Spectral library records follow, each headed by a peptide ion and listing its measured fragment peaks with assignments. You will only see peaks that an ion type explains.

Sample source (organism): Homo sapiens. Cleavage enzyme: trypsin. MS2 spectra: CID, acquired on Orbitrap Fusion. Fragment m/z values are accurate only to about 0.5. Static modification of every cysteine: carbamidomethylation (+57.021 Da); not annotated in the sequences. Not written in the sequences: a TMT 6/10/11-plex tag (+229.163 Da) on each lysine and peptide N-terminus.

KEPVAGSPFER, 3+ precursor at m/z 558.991
175.18=0.090 = y1
294.29=0.103 = b1++
358.86=1.000 = b2++
407.42=0.151 = b3++
456.96=0.451 = b4++
480.47=0.032 = y9++
492.49=0.258 = b5++
520.96=0.255 = b6++
531.31=0.061 = y4-NH3
548.32=0.103 = y4
553.03=0.180 = parent-H2O+++
564.61=0.191 = b7++
587.32=0.051 = b1
635.29=0.031 = y5
686.57=0.479 = b9++
688.52=0.031 = a2
692.31=0.174 = y6
693.49=0.062 = y6 M+1
716.39=0.081 = b2
717.34=0.028 = b2 M+1
751.17=0.933 = b10++
763.49=0.372 = y7
862.30=0.046 = y8
912.54=0.028 = b4
959.26=0.463 = y9
ID confidence: confident, 99%